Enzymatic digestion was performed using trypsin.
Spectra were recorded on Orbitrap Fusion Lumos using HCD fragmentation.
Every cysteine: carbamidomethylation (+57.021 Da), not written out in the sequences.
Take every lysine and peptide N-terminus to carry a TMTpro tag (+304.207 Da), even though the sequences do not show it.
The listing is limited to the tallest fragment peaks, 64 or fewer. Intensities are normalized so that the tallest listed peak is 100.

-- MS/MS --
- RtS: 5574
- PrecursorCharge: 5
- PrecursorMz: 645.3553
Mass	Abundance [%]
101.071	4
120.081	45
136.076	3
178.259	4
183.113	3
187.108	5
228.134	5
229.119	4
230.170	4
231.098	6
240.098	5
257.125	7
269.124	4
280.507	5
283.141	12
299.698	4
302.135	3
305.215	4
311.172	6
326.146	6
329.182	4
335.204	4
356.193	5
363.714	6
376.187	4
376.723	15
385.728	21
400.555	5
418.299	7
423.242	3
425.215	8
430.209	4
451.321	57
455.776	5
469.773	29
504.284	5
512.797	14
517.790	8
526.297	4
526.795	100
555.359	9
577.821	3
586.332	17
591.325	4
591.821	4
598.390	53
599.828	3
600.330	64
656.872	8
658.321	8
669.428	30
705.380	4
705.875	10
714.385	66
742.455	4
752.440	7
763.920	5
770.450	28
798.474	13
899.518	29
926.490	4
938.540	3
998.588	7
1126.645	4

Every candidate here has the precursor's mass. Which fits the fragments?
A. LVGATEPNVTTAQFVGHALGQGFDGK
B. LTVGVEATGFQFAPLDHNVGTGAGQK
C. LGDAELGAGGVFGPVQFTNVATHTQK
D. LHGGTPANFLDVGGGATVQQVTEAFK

D, LHGGTPANFLDVGGGATVQQVTEAFK. The number of matched b and y ions is 4 for A, 2 for B, 2 for C and 20 for D.

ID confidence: 99%
Fragment assignments: 451.32 = y1, 598.39 = y2, 299.70 = y2^2, 669.43 = y3, 798.47 = y4, 899.52 = y5, 998.59 = y6, 1126.65 = y7, 418.30 = b1, 555.36 = b2, 335.20 = b4^2, 770.45 = b5, 385.73 = b5^2, 938.54 = b7, 469.77 = b7^2, 526.80 = b8^2, 600.33 = b9^2, 656.87 = b10^2, 714.39 = b11^2, 763.92 = b12^2, 752.44 = b5-H2O, 376.72 = b5-H2O^2, 517.79 = b8-H2O^2, 591.33 = b9-H2O^2, 591.82 = b9-NH3^2, 705.38 = b11-H2O^2, 705.88 = b11-NH3^2, 926.49 = b17-H2O^2, 742.46 = a5, 228.13 = internal VQ, 229.12 = internal LD, 231.10 = internal TE, 257.13 = internal QQ, 283.14 = internal PAN, 302.14 = internal TEA, 311.17 = internal TVQ-H2O, 329.18 = internal TVQ, 356.19 = internal VQQ, 376.19 = internal FLD, 430.21 = internal PANF, 658.32 = internal PANFLD, 101.07 = immonium Q, 120.08 = immonium F, 305.22 = intact tag